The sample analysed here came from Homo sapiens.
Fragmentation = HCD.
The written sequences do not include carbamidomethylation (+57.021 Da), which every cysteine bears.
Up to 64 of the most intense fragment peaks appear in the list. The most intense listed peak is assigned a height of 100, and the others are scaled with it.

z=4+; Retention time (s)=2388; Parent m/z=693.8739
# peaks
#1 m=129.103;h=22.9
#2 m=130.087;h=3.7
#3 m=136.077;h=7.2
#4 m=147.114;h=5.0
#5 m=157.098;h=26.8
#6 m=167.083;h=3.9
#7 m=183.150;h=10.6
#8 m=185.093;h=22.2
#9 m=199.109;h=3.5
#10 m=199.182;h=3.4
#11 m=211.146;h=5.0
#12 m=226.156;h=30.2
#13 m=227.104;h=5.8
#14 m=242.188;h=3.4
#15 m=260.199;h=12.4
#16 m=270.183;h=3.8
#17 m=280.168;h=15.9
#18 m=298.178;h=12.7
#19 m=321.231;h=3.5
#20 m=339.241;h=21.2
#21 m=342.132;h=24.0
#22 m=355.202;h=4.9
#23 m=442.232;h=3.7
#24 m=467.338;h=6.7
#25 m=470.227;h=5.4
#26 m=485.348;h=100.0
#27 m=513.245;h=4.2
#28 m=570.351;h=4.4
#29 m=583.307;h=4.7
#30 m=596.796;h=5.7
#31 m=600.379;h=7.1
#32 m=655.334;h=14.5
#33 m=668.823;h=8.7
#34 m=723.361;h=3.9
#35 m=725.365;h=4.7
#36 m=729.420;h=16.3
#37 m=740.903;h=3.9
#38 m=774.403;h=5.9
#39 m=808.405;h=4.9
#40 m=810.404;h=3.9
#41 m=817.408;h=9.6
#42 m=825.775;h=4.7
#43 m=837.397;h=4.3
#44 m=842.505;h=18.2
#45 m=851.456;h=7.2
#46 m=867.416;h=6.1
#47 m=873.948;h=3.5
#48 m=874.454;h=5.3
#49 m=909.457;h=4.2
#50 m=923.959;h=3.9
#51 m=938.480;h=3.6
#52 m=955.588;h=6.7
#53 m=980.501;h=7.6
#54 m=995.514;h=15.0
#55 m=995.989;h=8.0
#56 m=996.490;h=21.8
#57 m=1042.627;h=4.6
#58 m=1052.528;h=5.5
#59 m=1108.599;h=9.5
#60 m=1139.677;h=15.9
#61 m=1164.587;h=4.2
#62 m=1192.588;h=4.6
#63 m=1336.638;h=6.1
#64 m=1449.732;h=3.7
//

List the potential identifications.
SPLGSPDRPWAKPEDPSLLEDPKIK (99%)

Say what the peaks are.
y1 at 147.114, y2 at 260.199, y4 at 485.348, y5 at 600.379, y6 at 729.420, y7 at 842.505, y8 at 955.588, y9 at 1042.627, y10 at 1139.677, y13²⁺ at 740.903, y22³⁺ at 825.775, b2 at 185.093, b3 at 298.178, b4 at 355.202, b5 at 442.232, b11 at 1164.587, b15²⁺ at 817.408, b17²⁺ at 909.457, y1-H2O at 129.103, y1-NH3 at 130.087, y2-H2O at 242.188, y4-H2O at 467.338, y19-H2O²⁺ at 1108.599, b2-H2O at 167.083, b3-H2O at 280.168, b15-H2O²⁺ at 808.405, a2 at 157.098, a3 at 270.183, internal PL-CO at 183.150, internal PE-CO at 199.109, internal PL at 211.146, internal KP at 226.156, internal PE at 227.104, internal PKI at 339.241, internal PED at 342.132, internal KPED at 470.227, internal PSLLED at 655.334, internal PDRPWA at 723.361